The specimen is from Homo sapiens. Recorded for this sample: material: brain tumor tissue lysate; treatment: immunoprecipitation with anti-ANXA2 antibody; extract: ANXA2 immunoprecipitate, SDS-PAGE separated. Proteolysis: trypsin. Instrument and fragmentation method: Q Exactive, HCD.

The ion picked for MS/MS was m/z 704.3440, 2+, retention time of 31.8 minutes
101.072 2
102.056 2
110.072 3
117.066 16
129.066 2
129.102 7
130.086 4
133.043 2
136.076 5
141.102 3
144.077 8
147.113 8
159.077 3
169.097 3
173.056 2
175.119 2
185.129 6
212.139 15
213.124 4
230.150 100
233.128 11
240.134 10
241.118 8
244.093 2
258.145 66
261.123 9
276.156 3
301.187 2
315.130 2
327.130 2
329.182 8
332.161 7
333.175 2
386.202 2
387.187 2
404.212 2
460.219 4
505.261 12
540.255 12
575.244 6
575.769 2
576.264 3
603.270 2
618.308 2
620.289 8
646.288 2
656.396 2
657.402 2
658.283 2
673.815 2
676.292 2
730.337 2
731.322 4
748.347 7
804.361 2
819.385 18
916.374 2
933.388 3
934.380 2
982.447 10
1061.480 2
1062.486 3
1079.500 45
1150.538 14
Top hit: (+57.02)-SLAPYAQDTQEK
Confidence: moderate, 65%
Close rivals: other (very low, 35%)
Peak assignments:
147.11: y1+
276.16: y2+
404.21: y3+
505.26: y4+
620.29: y5+
748.35: y6+
819.39: y7+
982.45: y8+
1079.50: y9+
540.26: y9++
1150.54: y10+
575.77: y10++
258.15: b2+
329.18: b3+
129.10: y1-H2O+
130.09: y1-NH3+
386.20: y3-H2O+
387.19: y3-NH3+
730.34: y6-H2O+
731.32: y6-NH3+
1061.48: y9-H2O+
240.13: b2-H2O+
117.07: a1+
230.15: a2+
301.19: a3+
141.10: AP-CO internal
169.10: AP internal
185.13: LA internal
233.13: PY-CO internal
244.09: QD internal
261.12: PY internal
315.13: AQD internal
332.16: APY internal
460.22: PYAQ internal
575.24: PYAQD internal
676.29: PYAQDT internal
101.07: imm(Q)
102.06: imm(E)
136.08: imm(Y)